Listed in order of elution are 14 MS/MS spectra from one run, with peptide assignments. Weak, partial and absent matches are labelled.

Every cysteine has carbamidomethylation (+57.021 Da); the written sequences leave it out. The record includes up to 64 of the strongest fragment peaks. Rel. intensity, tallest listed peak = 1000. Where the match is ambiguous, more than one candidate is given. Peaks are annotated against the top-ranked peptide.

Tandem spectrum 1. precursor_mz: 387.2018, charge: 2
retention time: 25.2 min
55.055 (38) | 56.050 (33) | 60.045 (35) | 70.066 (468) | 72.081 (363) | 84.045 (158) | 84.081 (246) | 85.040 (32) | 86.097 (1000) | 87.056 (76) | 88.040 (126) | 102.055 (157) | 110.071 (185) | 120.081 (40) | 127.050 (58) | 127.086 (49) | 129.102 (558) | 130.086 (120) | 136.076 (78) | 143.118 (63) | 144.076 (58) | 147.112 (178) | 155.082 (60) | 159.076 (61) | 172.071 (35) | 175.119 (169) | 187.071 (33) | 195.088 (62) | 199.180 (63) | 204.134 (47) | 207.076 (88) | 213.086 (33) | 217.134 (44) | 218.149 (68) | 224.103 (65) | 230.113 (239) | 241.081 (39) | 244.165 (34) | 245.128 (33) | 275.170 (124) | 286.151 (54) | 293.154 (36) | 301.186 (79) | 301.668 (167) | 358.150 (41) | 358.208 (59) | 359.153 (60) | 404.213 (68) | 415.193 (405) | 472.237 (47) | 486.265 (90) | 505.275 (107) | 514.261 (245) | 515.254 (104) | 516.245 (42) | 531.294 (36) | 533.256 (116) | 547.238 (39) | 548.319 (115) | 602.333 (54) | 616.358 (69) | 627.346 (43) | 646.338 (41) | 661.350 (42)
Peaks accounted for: Imm-P at 70.066, Imm-K-NH3 at 84.081, a1+ at 87.056, Imm-F at 120.081, a2+ at 144.076, b2+ at 172.071, y2-NH3+ at 213.086, y2+ at 230.113, y5-NH3++ at 293.154, y5++ at 301.668, y3+ at 358.208, y4+ at 505.275, y5+ at 602.333
Peptide call: NGPFKPN
Posterior probability: 55%

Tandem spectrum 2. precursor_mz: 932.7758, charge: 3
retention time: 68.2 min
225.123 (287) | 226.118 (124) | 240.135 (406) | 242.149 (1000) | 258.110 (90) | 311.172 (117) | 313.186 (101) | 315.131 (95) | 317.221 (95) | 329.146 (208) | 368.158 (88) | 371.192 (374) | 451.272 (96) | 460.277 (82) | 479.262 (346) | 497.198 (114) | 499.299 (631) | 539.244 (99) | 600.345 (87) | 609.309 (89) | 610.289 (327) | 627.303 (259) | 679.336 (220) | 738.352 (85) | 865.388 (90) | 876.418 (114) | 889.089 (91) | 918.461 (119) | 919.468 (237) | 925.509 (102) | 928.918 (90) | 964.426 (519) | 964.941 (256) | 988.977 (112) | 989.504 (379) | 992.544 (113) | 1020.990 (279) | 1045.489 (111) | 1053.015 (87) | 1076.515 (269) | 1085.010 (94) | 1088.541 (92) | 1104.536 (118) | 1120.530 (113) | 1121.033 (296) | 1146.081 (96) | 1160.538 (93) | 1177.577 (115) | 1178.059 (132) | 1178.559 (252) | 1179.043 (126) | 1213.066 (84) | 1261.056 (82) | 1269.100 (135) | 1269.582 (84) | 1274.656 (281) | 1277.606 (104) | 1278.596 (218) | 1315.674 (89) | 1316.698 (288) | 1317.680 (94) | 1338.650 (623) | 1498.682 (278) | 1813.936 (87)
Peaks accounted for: b2-NH3+ at 225.123, b2+ at 242.149, int(QE) at 258.110, int(AQL) at 313.186, int(EAN) at 315.131, int(QEA) at 329.146, b3+ at 371.192, y4+ at 499.299, b5-NH3+ at 539.244, y5+ at 600.345, b6-H2O+ at 609.309, b6-NH3+ at 610.289, b6+ at 627.303, b7-NH3+ at 738.352, y7+ at 876.418, y8-CH4SO+ at 925.509, y15++ at 928.918, y16++ at 964.426, y17-CH4SO++ at 988.977, y8+ at 989.504, y17++ at 1020.990, y18-CH4SO++ at 1053.015, y18++ at 1085.010, y9+ at 1104.536, y19++ at 1120.530, y19++ 13C at 1121.033, b11-H2O+ at 1178.559, y21++ at 1213.066, y11-CH4SO+ at 1274.656, y22++ at 1277.606, y11+ at 1338.650, y12+ at 1498.682
Peptide call: LQEANAQLAEQTCPHDLEM[Oxidation]TPVQR with an M+1 precursor
Posterior probability: 99%
Molecular formula: C115H187N35O42S2
Cleavages seen: 14 of 23
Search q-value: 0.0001

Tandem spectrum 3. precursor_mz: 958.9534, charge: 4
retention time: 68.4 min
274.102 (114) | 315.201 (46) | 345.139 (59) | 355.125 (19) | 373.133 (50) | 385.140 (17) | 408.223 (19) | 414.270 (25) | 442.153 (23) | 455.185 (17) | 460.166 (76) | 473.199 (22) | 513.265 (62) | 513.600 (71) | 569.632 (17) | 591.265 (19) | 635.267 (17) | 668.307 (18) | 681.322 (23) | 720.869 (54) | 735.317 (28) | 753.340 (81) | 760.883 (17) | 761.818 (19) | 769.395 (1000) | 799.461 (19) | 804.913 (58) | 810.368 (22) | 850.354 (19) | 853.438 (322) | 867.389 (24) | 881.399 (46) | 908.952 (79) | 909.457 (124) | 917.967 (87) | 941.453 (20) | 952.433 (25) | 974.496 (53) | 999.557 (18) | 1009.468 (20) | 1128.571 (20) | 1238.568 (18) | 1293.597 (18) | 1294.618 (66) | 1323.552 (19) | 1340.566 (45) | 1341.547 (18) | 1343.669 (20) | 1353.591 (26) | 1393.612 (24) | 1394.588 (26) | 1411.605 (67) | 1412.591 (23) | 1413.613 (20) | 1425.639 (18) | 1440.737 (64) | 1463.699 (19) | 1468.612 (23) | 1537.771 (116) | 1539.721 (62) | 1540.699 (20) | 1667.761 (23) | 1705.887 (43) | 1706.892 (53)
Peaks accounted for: int(GES) at 274.102, y3+ at 315.201, a4+ at 345.139, b4-H2O+ at 355.125, b4+ at 373.133, int(PPVN) at 408.223, y4+ at 414.270, b5-H2O+ at 442.153, b5+ at 460.166, y15+++ at 513.265, y15+++ 13C at 513.600, y14++ at 720.869, b8-H2O+ at 735.317, b8+ at 753.340, y15-NH3++ at 760.883, y15++ at 769.395, y8+ at 799.461, y16++ at 804.913, b9-NH3+ at 850.354, y17++ at 853.438, b9+ at 867.389, y18-H2O++ at 908.952, y18-NH3++ at 909.457, y18++ at 917.967, y19++ at 974.496, y10+ at 999.557, y11+ at 1128.571, b14-NH3+ at 1323.552, b14+ at 1340.566, y13+ at 1343.669, b15-H2O+ at 1393.612, b15-NH3+ at 1394.588, b15+ at 1411.605, y14+ at 1440.737, b16+ at 1468.612, y15+ at 1537.771, y32++ at 1539.721, y17+ at 1705.887, y17+ 13C at 1706.892
Peptide call: GEGESPPVNGTDEAAGATGDAIEPAPPSQEAEAKGEVAPK with an M+2 precursor
Posterior probability: 90%
Molecular formula: C160H252N44O65
Cleavages seen: 19 of 39
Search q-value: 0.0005

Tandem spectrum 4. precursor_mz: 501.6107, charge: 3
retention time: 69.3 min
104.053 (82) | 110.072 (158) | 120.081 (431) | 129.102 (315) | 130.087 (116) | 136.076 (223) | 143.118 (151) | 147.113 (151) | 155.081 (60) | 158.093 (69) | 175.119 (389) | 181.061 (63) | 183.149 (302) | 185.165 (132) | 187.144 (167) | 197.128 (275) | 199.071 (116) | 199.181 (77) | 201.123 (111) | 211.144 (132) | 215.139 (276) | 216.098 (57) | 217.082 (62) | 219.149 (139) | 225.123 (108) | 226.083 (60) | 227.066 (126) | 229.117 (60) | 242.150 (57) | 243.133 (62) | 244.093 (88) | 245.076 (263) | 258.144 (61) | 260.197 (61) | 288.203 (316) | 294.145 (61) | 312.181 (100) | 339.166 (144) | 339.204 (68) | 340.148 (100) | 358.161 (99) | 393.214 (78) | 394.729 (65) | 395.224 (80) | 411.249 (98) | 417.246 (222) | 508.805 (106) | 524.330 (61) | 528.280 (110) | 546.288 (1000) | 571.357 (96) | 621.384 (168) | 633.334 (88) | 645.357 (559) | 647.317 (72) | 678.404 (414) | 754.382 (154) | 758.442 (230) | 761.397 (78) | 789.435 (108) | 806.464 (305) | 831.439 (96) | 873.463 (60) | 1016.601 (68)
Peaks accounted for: Imm-H at 110.072, y1-NH3+ at 158.093, y1+ at 175.119, a2+ at 215.139, b2-H2O+ at 225.123, b2+ at 243.133, y2+ at 312.181, b3-H2O+ at 339.166, int(PIQ) at 339.204, b3-NH3+ at 340.148, y7-NH3++ at 395.224, y3+ at 411.249, y9++ at 508.805, y4+ at 524.330, y5+ at 621.384, y6+ at 678.404, y7-NH3+ at 789.435, y7+ at 806.464, y9+ at 1016.601
Peptide call: ELNEPIQGPLVHR with an M+1 precursor
Posterior probability: 99%
Molecular formula: C66H108N20O20
Cleavages seen: 9 of 12
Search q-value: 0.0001

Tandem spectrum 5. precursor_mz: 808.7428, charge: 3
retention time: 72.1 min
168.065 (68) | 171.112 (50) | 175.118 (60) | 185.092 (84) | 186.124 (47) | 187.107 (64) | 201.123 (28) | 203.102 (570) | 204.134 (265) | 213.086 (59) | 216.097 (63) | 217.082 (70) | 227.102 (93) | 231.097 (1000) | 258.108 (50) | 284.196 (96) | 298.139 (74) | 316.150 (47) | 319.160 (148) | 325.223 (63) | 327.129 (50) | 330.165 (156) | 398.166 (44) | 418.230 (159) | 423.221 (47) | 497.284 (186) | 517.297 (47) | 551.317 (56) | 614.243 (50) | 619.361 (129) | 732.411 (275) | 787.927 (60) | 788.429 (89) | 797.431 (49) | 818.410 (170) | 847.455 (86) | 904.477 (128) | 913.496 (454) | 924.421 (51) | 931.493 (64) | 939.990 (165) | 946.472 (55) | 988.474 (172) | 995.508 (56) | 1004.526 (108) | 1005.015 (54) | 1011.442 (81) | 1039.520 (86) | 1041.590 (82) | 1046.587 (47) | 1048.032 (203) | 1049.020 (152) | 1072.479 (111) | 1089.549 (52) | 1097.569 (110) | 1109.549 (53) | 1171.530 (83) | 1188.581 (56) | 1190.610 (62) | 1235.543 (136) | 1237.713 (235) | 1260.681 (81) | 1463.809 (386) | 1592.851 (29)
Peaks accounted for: int(GL) at 171.112, y2-H2O+ at 186.124, y2-NH3+ at 187.107, a2+ at 203.102, y2+ at 204.134, b2-H2O+ at 213.086, int(NT) at 216.097, int(SE) at 217.082, int(EP) at 227.102, b2+ at 231.097, int(EVS-H2O) at 298.139, int(EVS) at 316.150, y3+ at 319.160, int(PVK) at 325.223, b3+ at 330.165, y4+ at 418.230, int(PEPV) at 423.221, y5+ at 517.297, int(PEPVK) at 551.317, y12++ at 619.361, y14++ at 732.411, y15-H2O++ at 787.927, y15-H2O++ 13C at 788.429, y16++ at 847.455, y17++ at 904.477, y9+ at 913.496, y18++ at 939.990, y19-H2O++ at 995.508, y19++ at 1004.526, y20-NH3++ at 1039.520, y10+ at 1041.590, y20++ at 1048.032, y21++ at 1097.569, y12+ at 1237.713, y14+ at 1463.809, y15+ at 1592.851
Peptide call: TEVSEANTEPEPVKPEGLVVN[Deamidated]GK
Posterior probability: 99%
Molecular formula: C104H170N26O40
Cleavages seen: 15 of 22
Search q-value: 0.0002

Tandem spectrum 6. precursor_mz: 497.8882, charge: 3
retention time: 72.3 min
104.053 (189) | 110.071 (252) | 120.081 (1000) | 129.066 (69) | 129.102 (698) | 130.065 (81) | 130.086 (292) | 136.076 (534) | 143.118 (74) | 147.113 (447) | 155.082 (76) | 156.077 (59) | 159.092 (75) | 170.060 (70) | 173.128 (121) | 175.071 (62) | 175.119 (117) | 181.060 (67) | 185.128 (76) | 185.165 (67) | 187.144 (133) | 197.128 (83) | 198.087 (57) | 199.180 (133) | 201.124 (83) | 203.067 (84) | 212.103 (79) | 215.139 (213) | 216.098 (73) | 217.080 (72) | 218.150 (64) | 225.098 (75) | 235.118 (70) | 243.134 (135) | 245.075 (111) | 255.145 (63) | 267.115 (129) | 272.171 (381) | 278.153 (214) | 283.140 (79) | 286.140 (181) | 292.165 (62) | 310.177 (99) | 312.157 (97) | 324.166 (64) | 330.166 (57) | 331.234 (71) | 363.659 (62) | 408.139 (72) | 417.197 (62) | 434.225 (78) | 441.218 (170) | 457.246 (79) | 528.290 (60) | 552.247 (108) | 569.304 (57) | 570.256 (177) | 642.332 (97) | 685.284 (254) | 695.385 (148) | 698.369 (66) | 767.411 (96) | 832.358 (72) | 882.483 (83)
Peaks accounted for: Imm-M at 104.053, Imm-F at 120.081, y1-H2O+ at 129.102, y1-NH3+ at 130.086, Imm-Y at 136.076, y1+ at 147.113, int(DS-CO) at 175.071, a2+ at 187.144, b2-H2O+ at 197.128, int(SQ-H2O) at 198.087, int(DS) at 203.067, b2+ at 215.139, int(SQ) at 216.098, int(TD) at 217.080, int(DE) at 245.075, y2+ at 278.153, b3-H2O+ at 312.157, b3+ at 330.166, int(DEY) at 408.139, b4+ at 417.197, y3+ at 441.218, y4-H2O+ at 552.247, y4+ at 570.256, y5+ at 685.284, y6+ at 832.358
Peptide call: LTDSQNFDEYMK with an M+1 precursor
Posterior probability: 99%
Molecular formula: C64H95N15O24S
Cleavages seen: 9 of 11
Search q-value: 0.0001

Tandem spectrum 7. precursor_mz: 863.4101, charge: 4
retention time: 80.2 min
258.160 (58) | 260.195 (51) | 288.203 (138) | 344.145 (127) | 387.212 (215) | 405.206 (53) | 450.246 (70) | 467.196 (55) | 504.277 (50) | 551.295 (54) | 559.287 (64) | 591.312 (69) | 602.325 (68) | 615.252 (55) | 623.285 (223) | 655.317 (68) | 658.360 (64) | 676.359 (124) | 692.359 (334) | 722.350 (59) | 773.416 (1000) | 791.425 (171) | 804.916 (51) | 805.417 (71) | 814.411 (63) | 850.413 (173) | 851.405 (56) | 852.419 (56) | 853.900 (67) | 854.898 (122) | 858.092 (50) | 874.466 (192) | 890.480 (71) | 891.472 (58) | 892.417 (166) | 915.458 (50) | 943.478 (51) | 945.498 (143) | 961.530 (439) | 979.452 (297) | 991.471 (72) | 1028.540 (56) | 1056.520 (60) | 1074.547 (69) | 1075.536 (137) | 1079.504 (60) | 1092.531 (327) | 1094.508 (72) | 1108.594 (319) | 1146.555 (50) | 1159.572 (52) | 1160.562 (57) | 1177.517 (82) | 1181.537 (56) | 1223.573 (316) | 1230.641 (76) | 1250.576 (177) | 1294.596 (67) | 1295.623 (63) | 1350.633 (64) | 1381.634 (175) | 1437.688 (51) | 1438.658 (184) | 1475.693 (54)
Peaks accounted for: y2+ at 288.203, y7++ at 387.212, b5+ at 450.246, y4+ at 504.277, b6+ at 551.295, y6-H2O+ at 658.360, y6+ at 676.359, y7+ at 773.416, y8+ at 874.466, y9+ at 945.498, y19-NH3++ at 979.452, y10-H2O+ at 1056.520, y10+ at 1074.547, y22-H2O++ at 1159.572
Peptide call: AHGALTSDN[Deamidated]SGTTLFGKPEPM[Oxidation]SSAEATPTASEIR with an M+2 precursor
Posterior probability: 80%
Competing matches: AHGALTSDNSGTTLFGKPEPM[Oxidation]SSAEATPTASEIR with an M+3 precursor (confidence 10%)
Deamidation and a 13C precursor both add about 1 Da.

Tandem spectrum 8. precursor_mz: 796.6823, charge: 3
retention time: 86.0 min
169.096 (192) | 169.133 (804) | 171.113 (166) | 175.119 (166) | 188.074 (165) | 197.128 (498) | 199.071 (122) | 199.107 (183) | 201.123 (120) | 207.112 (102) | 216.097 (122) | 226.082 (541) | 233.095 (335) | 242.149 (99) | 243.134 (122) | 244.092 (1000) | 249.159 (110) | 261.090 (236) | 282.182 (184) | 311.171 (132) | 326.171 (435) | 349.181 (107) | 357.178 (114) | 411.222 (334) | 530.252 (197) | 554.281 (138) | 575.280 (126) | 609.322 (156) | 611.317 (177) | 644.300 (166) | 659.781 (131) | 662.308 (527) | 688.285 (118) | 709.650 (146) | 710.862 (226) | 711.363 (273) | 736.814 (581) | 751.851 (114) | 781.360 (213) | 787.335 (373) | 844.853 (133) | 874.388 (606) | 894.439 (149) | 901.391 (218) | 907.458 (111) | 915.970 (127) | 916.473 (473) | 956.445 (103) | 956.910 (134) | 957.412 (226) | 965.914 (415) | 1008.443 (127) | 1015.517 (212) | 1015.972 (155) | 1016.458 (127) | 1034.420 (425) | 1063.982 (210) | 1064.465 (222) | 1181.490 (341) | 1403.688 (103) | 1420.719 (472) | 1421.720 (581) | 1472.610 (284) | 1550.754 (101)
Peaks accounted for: y1+ at 175.119, a2+ at 233.095, b2+ at 261.090, int(EPV) at 326.171, y3+ at 349.181, int(PVELD) at 554.281, y5+ at 575.280, y6-H2O+ at 644.300, y11++ at 659.781, y6+ at 662.308, y12++ at 688.285, y19+++ at 709.650, y13++ at 736.814, y14++ at 787.335, y15++ at 844.853, y8+ at 874.388, y16++ at 901.391, y17-H2O++ at 956.910, y17-NH3++ at 957.412, y17++ at 965.914, y9+ at 1034.420, y19++ at 1063.982, y10+ at 1181.490, y13+ at 1472.610
Peptide call: MEPVELDTPGHFCPDSPESSR with an M+1 precursor
Posterior probability: 99%
Molecular formula: C100H151N27O37S2
Cleavages seen: 15 of 20
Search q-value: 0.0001

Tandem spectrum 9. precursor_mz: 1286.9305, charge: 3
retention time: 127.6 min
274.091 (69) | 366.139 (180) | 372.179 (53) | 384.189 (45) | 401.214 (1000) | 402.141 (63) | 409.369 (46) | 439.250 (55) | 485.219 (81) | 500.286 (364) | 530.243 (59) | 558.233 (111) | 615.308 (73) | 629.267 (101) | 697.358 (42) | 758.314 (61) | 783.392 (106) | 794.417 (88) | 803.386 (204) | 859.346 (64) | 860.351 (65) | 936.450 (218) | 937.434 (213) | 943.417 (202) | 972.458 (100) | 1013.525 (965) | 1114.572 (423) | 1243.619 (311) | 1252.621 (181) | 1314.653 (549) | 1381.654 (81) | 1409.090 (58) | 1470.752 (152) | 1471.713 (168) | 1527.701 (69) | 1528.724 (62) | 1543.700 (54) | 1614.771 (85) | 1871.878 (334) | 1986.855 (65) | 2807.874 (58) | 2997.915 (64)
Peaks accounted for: b3+ at 372.179, y3-NH3+ at 384.189, y3+ at 401.214, int(PCGS) at 402.141, int(PGGLC) at 485.219, y4+ at 500.286, int(PCGSGV) at 558.233, y5+ at 615.308, b8+ at 783.392, y7+ at 803.386, y18++ at 936.450, b9+ at 943.417, y9+ at 1013.525, y10+ at 1114.572, y11+ at 1243.619, b12+ at 1252.621, y12+ at 1314.653, b13+ at 1381.654, y14+ at 1470.752, y16+ at 1614.771, y18+ at 1871.878
Peptide call: EELSPGGLCPLVESTSEEAPCGSGVAETPLSTDVPER with an M+2 precursor
Posterior probability: 90%
Molecular formula: C160H258N42O64S2
Cleavages seen: 16 of 36
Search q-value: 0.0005

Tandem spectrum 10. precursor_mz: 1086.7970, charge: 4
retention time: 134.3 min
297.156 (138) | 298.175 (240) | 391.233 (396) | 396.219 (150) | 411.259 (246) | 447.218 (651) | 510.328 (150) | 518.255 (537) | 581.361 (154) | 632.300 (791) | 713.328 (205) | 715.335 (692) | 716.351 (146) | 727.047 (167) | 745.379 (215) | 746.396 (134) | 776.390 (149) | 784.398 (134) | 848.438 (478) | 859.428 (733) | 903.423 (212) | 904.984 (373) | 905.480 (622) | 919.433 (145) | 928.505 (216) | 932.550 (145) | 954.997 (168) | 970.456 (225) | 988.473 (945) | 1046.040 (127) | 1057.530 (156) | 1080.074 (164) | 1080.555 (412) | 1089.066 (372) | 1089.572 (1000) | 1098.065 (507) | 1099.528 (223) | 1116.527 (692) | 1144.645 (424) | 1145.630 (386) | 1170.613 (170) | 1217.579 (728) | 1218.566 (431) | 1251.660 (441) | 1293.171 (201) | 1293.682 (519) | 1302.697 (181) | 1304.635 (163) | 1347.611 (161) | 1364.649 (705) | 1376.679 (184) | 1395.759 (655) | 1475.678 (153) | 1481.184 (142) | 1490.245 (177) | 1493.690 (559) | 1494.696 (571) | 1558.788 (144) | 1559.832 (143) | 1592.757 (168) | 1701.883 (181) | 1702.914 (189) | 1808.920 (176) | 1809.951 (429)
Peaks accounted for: b3+ at 298.175, b4+ at 411.259, y4+ at 447.218, b5+ at 510.328, y5+ at 518.255, b6+ at 581.361, y6+ at 632.300, y7+ at 745.379, b16++ at 848.438, y8+ at 859.428, b17++ at 904.984, b17++ 13C at 905.480, b9+ at 932.550, y9-H2O+ at 970.456, y9+ at 988.473, b21-H2O++ at 1089.066, b21-H2O++ 13C at 1089.572, b21++ at 1098.065, y10+ at 1116.527, b11+ at 1144.645, y11+ at 1217.579, b24++ at 1251.660, b25-H2O++ at 1293.171, b25-H2O++ 13C at 1293.682, y12-NH3+ at 1347.611, y12+ at 1364.649, y13-H2O+ at 1475.678, y13+ at 1493.690, y13+ 13C at 1494.696, b15+ at 1558.788, y14+ at 1592.757, b17+ at 1808.920
Peptide call: SPLLVAITHPDPTSEHLPTTSPPITM[Oxidation]VEFTQENLNAGQDK with an M+2 precursor
Posterior probability: 99%
Molecular formula: C190H301N49O65S
Cleavages seen: 22 of 39
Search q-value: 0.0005

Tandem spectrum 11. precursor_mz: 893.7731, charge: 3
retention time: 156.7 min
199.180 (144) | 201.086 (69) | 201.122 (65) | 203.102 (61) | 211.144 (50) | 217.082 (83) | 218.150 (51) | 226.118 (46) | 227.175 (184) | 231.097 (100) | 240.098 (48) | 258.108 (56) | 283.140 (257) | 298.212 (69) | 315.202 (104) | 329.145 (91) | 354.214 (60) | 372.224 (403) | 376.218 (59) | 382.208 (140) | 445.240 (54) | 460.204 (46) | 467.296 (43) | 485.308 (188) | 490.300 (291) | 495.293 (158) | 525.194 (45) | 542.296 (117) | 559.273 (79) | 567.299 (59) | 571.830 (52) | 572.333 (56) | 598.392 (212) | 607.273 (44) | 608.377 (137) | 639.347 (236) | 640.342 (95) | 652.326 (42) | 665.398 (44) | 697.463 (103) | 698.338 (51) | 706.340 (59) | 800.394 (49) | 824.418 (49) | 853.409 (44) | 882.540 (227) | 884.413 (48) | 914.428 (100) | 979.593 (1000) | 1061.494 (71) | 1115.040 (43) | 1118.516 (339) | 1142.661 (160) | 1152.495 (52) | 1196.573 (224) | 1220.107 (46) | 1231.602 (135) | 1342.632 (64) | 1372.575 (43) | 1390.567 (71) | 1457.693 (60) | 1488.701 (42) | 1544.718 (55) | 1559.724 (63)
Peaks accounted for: int(LI-CO) at 199.180, y2-NH3+ at 201.122, y2+ at 218.150, int(GPA) at 226.118, int(LI) at 227.175, int(PGQ) at 283.140, y3+ at 315.202, y4-H2O+ at 354.214, y4+ at 372.224, int(PGQV) at 382.208, y5+ at 485.308, y10++ at 490.300, int(PGQVL) at 495.293, int(FFDD) at 525.194, b6+ at 559.273, y11++ at 571.830, y11++ 13C at 572.333, y6+ at 598.392, int(PGQVLI) at 608.377, y7+ at 697.463, b7+ at 706.340, b8+ at 853.409, y9+ at 882.540, y10+ at 979.593, y11+ at 1142.661, b13-H2O+ at 1372.575, b13+ at 1390.567
Peptide call: VSDSGLFFDDSYGFYPGQVLIGPAK
Posterior probability: 99%
Molecular formula: C126H179N27O38
Cleavages seen: 13 of 24
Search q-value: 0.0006

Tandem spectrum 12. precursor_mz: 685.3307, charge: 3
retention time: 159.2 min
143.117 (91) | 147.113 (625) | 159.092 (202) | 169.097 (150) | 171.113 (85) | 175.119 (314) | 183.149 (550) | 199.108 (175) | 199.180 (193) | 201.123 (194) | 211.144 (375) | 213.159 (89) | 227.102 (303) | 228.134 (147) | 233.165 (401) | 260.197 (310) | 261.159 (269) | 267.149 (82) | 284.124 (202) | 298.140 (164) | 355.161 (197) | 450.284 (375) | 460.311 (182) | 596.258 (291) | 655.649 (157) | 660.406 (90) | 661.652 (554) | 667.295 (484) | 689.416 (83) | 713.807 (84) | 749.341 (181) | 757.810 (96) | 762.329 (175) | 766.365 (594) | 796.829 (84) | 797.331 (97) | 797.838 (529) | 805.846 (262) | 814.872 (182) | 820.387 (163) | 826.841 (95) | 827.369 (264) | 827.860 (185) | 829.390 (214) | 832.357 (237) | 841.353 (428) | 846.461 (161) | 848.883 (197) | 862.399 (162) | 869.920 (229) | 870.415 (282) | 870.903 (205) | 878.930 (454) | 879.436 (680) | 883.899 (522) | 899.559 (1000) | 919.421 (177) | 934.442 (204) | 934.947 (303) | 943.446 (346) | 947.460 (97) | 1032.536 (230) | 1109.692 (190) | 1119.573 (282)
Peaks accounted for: y1+ at 147.113, b2+ at 169.097, y2+ at 260.197, b3+ at 298.140, y4+ at 460.311, y5-NH3+ at 596.258, y16+++ at 661.652, y13-H2O++ at 820.387, y13++ at 829.390, y14-H2O++ at 869.920, y14-NH3++ at 870.415, y14++ at 878.930, y14++ 13C at 879.436, y15-H2O++ at 934.442, y15-NH3++ at 934.947, y15++ at 943.446
Peptide call: APEVSQYIYQVYDSILK and a calcium ion in place of two protons (+37.947 Da), position not fixed by the fragments
Posterior probability: 30%

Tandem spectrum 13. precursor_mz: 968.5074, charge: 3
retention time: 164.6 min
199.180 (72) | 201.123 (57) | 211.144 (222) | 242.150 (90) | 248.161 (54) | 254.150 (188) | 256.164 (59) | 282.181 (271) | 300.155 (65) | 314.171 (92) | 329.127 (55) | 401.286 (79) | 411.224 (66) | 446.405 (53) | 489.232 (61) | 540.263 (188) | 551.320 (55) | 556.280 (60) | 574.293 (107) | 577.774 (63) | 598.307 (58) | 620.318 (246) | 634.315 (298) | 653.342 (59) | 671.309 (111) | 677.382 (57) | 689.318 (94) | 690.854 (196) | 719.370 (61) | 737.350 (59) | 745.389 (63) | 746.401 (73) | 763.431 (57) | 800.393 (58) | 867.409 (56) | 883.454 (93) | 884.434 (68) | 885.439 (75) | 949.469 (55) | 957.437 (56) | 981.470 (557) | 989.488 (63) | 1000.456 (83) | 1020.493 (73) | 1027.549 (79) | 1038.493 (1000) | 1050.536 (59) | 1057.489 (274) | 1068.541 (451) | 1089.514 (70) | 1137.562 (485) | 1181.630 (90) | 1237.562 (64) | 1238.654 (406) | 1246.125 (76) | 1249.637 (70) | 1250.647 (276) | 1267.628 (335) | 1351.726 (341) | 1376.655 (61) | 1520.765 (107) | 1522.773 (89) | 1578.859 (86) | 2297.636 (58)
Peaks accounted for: int(SL) at 201.123, int(PI) at 211.144, y2+ at 248.161, int(VGP) at 254.150, b3+ at 314.171, int(PCA) at 329.127, y3+ at 411.224, y4+ at 540.263, b5-H2O+ at 556.280, b5+ at 574.293, b6-H2O+ at 671.309, b6+ at 689.318, b8+ at 885.439, y8+ at 981.470, b9+ at 1000.456, y9-H2O+ at 1020.493, y9+ at 1038.493, b10+ at 1057.489, y10+ at 1137.562, y11+ at 1250.647, b12+ at 1267.628, b15-H2O+ at 1520.765
Peptide call: EALLM[Oxidation]DPVDGPILASLLVGPCALEYTK with an M+2 precursor
Posterior probability: 99%
Molecular formula: C130H213N29O41S2
Cleavages seen: 14 of 26
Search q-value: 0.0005

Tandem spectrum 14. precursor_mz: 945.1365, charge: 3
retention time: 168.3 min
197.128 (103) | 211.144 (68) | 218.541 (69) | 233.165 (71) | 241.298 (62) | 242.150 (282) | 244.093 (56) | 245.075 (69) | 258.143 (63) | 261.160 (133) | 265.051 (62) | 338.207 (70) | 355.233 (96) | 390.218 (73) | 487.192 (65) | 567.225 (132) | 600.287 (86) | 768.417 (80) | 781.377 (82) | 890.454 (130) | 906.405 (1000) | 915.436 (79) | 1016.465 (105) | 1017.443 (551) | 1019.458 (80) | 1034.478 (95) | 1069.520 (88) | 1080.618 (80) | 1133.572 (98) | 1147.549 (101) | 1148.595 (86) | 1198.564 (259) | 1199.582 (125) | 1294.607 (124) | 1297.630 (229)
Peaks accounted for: int(PL) at 211.144, int(FI-CO) at 233.165, b2+ at 242.150, int(DE) at 245.075, y2-H2O+ at 258.143, int(FI) at 261.160, b3-NH3+ at 338.207, b3+ at 355.233, int(DGQW) at 487.192, y4+ at 567.225, b7+ at 768.417, y7+ at 906.405, y8-H2O+ at 1016.465, y8-NH3+ at 1017.443, y8+ at 1034.478, b9+ at 1069.520, y9+ at 1147.549, b10+ at 1198.564, y10+ at 1294.607, b11+ at 1297.630
Peptide call: QLILDGQWDEVLQFIQPLECMEK with an M+1 precursor
Posterior probability: 98%
Molecular formula: C127H198N30O39S2
Cleavages seen: 11 of 22
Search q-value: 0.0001

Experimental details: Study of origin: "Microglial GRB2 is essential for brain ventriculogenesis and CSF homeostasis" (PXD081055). The sample was prepared from Mus musculus. Sample details: material: whole brain; genotype: wild type (Grb2 fl/fl control). The enzyme used for digestion was trypsin. Instrument: Q Exactive Plus, HCD.